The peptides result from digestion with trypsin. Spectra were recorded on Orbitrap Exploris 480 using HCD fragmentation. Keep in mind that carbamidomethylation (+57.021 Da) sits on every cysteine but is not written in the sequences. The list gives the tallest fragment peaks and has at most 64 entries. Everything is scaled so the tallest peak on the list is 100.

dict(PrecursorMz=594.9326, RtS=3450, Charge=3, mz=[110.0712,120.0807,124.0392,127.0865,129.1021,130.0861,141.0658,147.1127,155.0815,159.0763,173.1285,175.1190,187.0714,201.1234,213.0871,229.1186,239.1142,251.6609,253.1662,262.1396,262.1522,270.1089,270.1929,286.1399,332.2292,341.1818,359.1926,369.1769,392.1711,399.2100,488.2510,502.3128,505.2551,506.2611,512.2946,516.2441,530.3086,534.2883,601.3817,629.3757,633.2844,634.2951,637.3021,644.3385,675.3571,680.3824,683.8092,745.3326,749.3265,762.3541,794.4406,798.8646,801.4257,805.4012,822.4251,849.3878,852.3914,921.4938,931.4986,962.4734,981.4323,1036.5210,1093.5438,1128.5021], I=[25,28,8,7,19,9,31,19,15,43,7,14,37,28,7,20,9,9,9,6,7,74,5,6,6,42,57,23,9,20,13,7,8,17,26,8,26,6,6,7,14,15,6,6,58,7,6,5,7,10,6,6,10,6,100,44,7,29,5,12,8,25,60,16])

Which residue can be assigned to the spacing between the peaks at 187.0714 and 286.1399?
gap=99.0685; residue=valine (V); residue mass=99.0684

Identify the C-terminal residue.
K (lysine).

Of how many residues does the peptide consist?
Number of residues: 15.

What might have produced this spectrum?
GEVMTHFESQMFPDK
How sure: 0.99

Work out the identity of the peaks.
y1 (147.1127), y2 (262.1396), y3 (359.1926), y4 (506.2611), y5 (637.3021), y7 (852.3914), y8 (981.4323), y9 (1128.5021), y10++ (633.2844), y11++ (683.8092), y12++ (749.3265), y13++ (798.8646), b2 (187.0714), b3 (286.1399), y1-H2O (129.1021), y1-NH3 (130.0861), y3-H2O (341.1818), y4-H2O (488.2510), a2 (159.0763), immonium H (110.0712), immonium F (120.0807)
Probable co-eluting peptide: IRPYVGDSSLEINHFLSDGKK, charge 4, m/z 594.56; its peaks: b2 (270.1929), y3 (332.2292), b4 (530.3086), y5 (534.2883), b5 (629.3757), y7 (794.4406), b7 (801.4257), y8 (931.4986)